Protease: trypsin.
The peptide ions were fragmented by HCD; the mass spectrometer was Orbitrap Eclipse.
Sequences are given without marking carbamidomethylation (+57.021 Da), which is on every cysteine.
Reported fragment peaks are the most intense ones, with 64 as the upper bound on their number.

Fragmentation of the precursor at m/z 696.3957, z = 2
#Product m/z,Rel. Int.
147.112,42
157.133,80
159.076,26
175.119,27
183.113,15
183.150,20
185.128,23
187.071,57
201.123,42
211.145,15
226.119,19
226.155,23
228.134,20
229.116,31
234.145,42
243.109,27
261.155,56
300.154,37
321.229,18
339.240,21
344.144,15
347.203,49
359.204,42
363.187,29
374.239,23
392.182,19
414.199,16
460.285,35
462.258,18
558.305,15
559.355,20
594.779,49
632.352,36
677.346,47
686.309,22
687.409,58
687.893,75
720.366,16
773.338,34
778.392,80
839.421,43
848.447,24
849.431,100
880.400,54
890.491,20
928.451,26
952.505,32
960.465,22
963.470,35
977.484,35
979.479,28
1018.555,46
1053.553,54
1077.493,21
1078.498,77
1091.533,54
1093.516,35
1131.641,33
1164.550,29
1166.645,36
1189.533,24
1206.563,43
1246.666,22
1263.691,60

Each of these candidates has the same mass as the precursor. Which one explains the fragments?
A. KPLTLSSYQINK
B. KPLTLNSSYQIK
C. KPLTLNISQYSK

It's A: KPLTLSSYQINK. Ion types: b and y; matched: 14 for A, 9 for B and 10 for C.

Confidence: confident
Labelled peaks:
* 687.89 = p-NH3²⁺
* 1263.69 = y11
* 261.16 = y2
* 1053.55 = y9
* 1018.56 = b9
* 839.42 = y7
* 147.11 = y1
* 1166.65 = y10
* 632.35 = y11²⁺
* 1131.64 = b10
* 952.51 = y8
* 374.24 = y3
* 226.16 = b2
* 1246.67 = y11-NH3
* 339.24 = b3
* 890.49 = b8
* 321.23 = b3-H2O